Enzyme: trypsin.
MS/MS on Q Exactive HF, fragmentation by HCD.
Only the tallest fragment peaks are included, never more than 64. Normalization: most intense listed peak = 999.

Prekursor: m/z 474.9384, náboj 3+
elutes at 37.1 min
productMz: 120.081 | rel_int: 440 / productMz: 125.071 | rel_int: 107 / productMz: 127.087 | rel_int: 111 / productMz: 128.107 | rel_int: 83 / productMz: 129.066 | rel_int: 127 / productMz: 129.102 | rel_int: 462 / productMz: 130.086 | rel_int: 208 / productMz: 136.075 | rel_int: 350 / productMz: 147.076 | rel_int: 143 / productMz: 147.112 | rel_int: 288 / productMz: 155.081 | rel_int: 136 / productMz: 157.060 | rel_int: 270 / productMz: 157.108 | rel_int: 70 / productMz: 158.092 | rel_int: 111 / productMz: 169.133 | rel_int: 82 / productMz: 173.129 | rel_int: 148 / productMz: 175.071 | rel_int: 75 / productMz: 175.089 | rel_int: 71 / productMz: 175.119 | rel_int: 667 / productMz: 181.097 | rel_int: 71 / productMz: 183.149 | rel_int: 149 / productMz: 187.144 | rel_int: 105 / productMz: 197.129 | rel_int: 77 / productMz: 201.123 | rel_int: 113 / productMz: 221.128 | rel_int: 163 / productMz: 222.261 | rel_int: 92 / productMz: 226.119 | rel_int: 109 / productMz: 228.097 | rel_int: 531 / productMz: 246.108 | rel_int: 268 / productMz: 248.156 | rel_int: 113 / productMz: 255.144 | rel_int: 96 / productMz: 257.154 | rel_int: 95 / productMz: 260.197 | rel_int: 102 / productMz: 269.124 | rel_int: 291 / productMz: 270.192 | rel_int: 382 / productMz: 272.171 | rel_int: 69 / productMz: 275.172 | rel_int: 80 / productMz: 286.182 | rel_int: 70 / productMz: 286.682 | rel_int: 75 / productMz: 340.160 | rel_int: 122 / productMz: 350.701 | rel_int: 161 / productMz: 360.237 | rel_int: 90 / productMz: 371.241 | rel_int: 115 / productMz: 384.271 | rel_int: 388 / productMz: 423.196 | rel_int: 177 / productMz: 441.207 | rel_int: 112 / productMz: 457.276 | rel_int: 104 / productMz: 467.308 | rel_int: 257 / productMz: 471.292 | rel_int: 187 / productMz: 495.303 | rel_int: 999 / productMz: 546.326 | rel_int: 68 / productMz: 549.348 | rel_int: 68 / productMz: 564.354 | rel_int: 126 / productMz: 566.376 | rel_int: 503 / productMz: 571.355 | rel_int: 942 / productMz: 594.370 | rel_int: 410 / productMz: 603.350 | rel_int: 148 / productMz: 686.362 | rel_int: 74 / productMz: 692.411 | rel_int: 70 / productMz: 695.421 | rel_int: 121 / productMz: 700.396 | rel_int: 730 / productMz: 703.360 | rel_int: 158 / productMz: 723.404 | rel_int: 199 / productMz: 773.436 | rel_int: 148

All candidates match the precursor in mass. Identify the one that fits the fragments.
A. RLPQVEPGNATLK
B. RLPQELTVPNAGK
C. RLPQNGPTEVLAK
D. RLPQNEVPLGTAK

Result: A, RLPQVEPGNATLK. Count the b and y ions that match: 11 for A, 5 for B, 4 for C and 4 for D.

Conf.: very high
Peak identities:
- b2-NH3++, 127.087
- y1-H2O, 129.102
- y1-NH3, 130.086
- y1, 147.112
- b3-H2O++, 175.119
- b4++, 248.156
- y2, 260.197
- internal PGN, 269.124
- b2, 270.192
- internal PGNA, 340.160
- y7++, 350.701
- internal PGNAT, 441.207
- a4, 467.308
- b4, 495.303
- y5, 546.326
- a5, 566.376
- b5, 594.370
- y6, 603.350
- a6, 695.421
- y7, 700.396
- b6, 723.404